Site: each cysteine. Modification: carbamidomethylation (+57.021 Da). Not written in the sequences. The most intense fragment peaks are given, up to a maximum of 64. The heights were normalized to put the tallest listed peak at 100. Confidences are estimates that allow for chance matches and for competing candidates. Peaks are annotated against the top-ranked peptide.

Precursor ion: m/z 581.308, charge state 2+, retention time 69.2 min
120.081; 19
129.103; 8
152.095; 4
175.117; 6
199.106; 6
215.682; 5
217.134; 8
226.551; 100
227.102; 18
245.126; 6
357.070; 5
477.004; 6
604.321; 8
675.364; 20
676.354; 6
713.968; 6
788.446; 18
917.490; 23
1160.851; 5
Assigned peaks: y1 +R 175.12; y5 604.32; y6 +A 675.36; y7 +L 788.45; y8 +E 917.49; b2 +FP 245.13; a2 217.13; imm F 120.08
Candidates, best first:
* FPELAMINAR (prob. 99%)
Modifications: none
Monoisotopic mass: 1160.6012 Da
Neutral mass: 1160.601 Da
Order not shown by the fragments: F1-P2, M6-A9

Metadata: This one is from Fomitopsis pinicola. The protein sample was treated with trypsin for digestion. MS used: Orbitrap Exploris 480.